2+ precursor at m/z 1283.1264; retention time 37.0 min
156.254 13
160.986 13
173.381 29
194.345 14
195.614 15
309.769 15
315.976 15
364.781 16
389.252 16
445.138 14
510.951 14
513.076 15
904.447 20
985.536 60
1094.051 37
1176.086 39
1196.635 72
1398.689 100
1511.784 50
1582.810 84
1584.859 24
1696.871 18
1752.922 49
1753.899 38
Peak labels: 389.252 = y3 +LTR; 985.536 = y8; 1196.635 = y10 +PN; 1398.689 = y12 +DS; 1511.784 = y13 +I; 1582.810 = y14 +A; 1752.922 = y16 +GL; 1094.051 = y20^2
Putative IDs:
  SQYPSSYGLAIDSPNPEQEILTR (high)
Elemental formula: C112H173N29O40 | Matched intensity: 60% | Source protein: Mycothiol S-conjugate amidase (mca2, A0A0D8FY75) | Residues the ladder does not order: S1-Y3, P4-Y7, G8-L9, D12-S13, P14-N15, P16-I20, L21-R23

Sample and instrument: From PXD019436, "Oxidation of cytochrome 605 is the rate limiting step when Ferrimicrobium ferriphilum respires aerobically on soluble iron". Material from Ferrimicrobium acidiphilum DSM 19497 was analysed. Sample details: strain: DSM 19497; material: cells. Proteolysis: trypsin. Acquisition details: instrument Orbitrap Fusion, fragmentation HCD.